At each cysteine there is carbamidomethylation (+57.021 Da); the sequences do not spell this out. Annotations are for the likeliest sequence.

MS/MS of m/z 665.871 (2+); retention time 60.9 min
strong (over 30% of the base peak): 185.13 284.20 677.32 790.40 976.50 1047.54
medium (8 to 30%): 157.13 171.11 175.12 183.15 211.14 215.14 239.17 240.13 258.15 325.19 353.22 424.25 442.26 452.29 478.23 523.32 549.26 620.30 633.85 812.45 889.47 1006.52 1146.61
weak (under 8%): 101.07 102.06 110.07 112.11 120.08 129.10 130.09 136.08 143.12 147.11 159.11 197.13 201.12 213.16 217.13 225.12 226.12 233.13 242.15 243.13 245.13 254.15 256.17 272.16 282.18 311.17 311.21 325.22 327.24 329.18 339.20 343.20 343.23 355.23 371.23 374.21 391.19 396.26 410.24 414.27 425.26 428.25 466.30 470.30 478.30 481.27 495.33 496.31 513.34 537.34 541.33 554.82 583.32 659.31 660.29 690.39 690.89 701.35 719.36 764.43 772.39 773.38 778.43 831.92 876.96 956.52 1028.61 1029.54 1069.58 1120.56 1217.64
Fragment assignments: [(175.12, "y1"), (391.19, "y3"), (478.23, "y4"), (549.26, "y5"), (620.30, "y6"), (677.32, "y7"), (790.40, "y8"), (889.47, "y9"), (976.50, "y10"), (1047.54, "y11"), (1146.61, "y12"), (1217.64, "y13"), (185.13, "b2"), (284.20, "b3"), (355.23, "b4"), (442.26, "b5"), (541.33, "b6"), (659.31, "y7-H2O"), (660.29, "y7-NH3"), (773.38, "y8-NH3"), (1029.54, "y11-H2O"), (424.25, "b5-H2O"), (523.32, "b6-H2O"), (157.13, "a2"), (327.24, "a4"), (414.27, "a5"), (513.34, "a6"), (143.12, "internal-AV-CO"), (171.11, "internal-AV"), (213.16, "internal-VL"), (240.13, "internal-VAS-H2O"), (242.15, "internal-AVA"), (258.15, "internal-VAS"), (329.18, "internal-AVAS"), (371.23, "internal-ASVL"), (102.06, "imm. E")]
Call: LAVASVLGAASSER
Estimated confidence: 99%
Formula: C56H99N17O20 | Calculated mass: 1329.7252 Da | Explained intensity: 63% | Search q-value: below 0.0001 | Measured neutral mass: 1329.727 Da

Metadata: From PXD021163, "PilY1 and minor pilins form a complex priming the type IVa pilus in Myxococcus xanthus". The biological material was derived from Myxococcus xanthus DK 1622. The sample: strain: DK1622 derivative. The protease used was trypsin. The measurements were made on Q Exactive.